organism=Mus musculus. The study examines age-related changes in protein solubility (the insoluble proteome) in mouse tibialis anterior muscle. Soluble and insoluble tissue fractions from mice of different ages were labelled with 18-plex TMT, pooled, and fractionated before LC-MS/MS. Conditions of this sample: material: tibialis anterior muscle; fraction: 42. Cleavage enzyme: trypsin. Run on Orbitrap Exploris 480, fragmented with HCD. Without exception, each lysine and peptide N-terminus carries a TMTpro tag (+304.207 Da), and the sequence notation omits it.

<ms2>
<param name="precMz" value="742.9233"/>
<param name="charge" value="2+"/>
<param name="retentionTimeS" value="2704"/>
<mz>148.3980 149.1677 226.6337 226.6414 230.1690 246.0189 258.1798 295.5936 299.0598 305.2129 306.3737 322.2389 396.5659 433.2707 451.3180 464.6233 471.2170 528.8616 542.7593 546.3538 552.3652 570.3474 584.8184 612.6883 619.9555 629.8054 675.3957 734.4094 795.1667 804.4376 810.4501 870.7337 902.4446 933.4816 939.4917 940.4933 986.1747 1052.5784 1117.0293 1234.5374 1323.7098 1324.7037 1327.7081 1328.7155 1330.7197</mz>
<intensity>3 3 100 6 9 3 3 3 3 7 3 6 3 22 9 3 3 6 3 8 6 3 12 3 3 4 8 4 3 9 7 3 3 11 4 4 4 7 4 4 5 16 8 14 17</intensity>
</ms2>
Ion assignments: 451.3180 y1 +K, 552.3652 y2 +T, 810.4501 y4 +EE, 939.4917 y5 +E, 1052.5784 y6 +L, 433.2707 b1 +Q, 546.3538 b2 +L, 675.3957 b3 +E, 804.4376 b4 +E, 933.4816 b5 +E, 734.4094 p-17^2, 305.2129 cleaved tag, 940.4933 y5 13C
Candidate sequences: {"QLEEETK": "99%"}
Modifications: only the fixed ones
Calculated monoisotopic mass: 1483.8379 Da
Precursor mass error: -4.0 ppm
Residues the ladder does not order: none